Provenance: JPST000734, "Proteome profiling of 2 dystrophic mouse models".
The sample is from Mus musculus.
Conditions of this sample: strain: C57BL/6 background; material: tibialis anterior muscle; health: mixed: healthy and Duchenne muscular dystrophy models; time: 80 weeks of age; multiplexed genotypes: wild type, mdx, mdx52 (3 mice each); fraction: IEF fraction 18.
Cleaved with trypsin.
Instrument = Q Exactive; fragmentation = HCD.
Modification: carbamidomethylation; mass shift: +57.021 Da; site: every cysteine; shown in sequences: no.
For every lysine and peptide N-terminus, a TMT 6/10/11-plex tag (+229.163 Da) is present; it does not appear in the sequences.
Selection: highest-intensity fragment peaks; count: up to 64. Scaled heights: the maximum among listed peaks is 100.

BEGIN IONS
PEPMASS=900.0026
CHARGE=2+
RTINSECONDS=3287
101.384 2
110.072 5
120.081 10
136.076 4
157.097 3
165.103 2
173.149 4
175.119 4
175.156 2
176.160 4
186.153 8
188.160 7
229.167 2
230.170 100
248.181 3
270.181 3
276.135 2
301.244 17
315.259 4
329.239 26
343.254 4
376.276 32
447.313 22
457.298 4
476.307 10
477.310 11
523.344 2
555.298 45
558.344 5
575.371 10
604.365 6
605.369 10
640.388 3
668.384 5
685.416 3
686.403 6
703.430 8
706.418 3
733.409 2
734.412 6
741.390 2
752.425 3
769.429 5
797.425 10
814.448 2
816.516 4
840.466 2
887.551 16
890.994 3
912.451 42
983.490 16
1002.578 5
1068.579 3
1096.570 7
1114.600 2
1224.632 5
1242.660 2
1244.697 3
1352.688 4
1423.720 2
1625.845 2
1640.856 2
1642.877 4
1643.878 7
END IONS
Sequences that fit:
* LN[-17.0265]DLEDALQQAK (50%)
Identified fragments:
376.28	y1
447.31	y2
575.37	y3
703.43	y4
816.52	y5
887.55	y6
1002.58	y7
1244.70	y9
343.25	b1
555.30	b3
668.38	b4
797.43	b5
912.45	b6
983.49	b7
1096.57	b8
1224.63	b9
1352.69	b10
1423.72	b11
558.34	y3-17
685.42	y4-18
686.40	y4-17
1114.60	y8-17
315.26	a1
640.39	a4
769.43	a5
1068.58	a8
890.99	precursor-18^2
230.17	cleaved tag